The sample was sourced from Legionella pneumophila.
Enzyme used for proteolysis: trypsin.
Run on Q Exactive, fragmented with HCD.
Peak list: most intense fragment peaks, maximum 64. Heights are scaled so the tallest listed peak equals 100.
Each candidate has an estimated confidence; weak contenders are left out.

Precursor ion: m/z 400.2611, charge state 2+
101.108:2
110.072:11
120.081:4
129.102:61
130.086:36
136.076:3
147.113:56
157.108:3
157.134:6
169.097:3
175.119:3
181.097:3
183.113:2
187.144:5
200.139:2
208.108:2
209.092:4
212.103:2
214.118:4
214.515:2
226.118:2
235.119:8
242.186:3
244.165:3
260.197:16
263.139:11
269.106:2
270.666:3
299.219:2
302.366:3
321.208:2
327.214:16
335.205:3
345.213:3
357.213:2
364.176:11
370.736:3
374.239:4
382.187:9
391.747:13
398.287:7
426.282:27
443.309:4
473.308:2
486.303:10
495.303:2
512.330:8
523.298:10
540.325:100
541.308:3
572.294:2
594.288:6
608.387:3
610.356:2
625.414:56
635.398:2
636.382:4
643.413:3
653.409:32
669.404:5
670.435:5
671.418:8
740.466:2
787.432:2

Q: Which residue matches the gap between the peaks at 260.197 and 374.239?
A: They sit 114.042 apart, and that matches asparagine (N) (residue mass 114.043).

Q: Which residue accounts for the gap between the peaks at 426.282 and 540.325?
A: Measured gap 114.043 versus residue mass 114.043: a match to asparagine (N).

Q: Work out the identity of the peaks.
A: y1 147.11, y2 260.20, y3 374.24, y4 473.31, y6 643.41, b3 327.21, b4 426.28, b5 540.33, b5^2 270.67, b6 653.41, y1-H2O 129.10, y1-NH3 130.09, y2-H2O 242.19, y3-NH3 357.21, b5-NH3 523.30, b6-H2O 635.40, b6-NH3 636.38, a3 299.22, a4 398.29, a5 512.33, a6 625.41, prec-NH3^2 391.75, int VN 214.12, immonium K 101.11

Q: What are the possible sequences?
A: RAVVNLK - near certain, 99%

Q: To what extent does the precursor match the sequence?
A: The calculated m/z equals 400.2611; accordingly, the error equals +0.1 ppm.

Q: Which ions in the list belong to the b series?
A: b3, b4, b5 and b6.

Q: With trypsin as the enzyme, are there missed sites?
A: The enzyme failed to cut after R1, giving a count of 1.

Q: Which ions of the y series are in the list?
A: y1, y2, y3, y4 and y6.